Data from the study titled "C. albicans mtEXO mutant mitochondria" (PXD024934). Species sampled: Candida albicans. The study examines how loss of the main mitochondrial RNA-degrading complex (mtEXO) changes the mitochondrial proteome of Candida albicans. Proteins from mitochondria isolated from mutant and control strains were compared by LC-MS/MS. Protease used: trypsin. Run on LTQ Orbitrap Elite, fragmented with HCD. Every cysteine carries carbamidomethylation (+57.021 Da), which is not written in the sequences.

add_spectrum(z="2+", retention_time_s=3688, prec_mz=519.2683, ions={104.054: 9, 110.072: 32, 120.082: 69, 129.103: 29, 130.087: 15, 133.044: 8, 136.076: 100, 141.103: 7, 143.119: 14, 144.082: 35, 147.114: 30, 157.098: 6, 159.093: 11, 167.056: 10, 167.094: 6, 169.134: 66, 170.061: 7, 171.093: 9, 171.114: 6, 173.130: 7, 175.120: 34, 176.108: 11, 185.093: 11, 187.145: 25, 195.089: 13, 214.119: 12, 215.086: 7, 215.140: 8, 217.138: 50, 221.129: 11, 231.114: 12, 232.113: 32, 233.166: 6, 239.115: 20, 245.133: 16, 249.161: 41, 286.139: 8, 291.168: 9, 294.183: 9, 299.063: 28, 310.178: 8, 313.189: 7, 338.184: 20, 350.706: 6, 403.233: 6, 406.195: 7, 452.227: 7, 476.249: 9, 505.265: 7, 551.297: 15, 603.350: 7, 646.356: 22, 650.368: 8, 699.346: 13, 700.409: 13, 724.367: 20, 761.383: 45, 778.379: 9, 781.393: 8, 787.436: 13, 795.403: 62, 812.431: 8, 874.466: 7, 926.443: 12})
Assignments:
ion	m/z
y1	175.12
y4	476.25
y6	646.36
y7	761.38
y8	874.47
a2	249.16
internal LDG	286.14
immonium Y	136.08
Likeliest peptide: YLDGLTAER
Estimated probability: 85%
Could also be: nothing close
Formula: C45H72N12O16 | Calculated mass: 1036.5189 Da | Precursor error: +3.0 ppm | Matched intensity: 22% | Neutral mass: 1036.522 Da | Order not fixed by the main ion series: G4-L5, T6-E8